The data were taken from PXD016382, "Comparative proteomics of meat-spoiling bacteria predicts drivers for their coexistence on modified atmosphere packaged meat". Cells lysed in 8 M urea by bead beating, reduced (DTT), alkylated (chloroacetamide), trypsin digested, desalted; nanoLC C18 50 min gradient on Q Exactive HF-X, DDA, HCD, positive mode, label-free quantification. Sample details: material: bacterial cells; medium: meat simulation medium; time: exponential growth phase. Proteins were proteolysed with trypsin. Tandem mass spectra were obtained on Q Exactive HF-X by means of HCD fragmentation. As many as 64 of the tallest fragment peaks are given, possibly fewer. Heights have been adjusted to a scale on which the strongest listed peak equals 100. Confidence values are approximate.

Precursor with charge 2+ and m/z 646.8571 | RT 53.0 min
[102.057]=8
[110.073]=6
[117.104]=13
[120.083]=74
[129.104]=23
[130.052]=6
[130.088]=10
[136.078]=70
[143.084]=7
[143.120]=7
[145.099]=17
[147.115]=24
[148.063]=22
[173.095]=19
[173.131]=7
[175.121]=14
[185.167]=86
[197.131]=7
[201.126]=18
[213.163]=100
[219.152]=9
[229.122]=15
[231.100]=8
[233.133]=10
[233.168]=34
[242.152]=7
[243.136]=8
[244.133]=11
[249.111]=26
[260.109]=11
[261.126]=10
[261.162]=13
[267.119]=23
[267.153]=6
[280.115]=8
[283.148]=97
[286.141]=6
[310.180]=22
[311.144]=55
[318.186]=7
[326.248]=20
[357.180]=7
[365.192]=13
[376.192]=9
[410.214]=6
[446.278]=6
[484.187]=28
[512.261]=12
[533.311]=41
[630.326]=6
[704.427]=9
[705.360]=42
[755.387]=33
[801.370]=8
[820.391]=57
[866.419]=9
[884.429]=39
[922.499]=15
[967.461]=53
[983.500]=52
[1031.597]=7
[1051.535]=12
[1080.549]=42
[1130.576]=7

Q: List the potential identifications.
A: LVLFDGN[+0.9840]SLASR
Estimated confidence: 98%
Runners-up: none in contention

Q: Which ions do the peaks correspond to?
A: 175.12: y1 +R; 446.28: y4 +LAS; 533.31: y5 +S; 705.36: y7 +GN[+0.9840]; 820.39: y8 +D; 967.46: y9 +F; 1080.55: y10 +L; 213.16: b2 +LV; 326.25: b3 +L; 630.33: y6-H2O; 185.17: a2; 376.19: internal LFD; 120.08: imm F

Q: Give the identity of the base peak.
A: Peak m/z 213.163 -> b2: the first 2 residues (LV), charge 1+.

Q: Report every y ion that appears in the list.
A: y1, y4, y5, y7, y8, y9 and y10.

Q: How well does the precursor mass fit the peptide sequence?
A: The calculated m/z comes out at 646.8459, for an error of +17.3 ppm.

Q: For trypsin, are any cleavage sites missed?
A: No missed sites.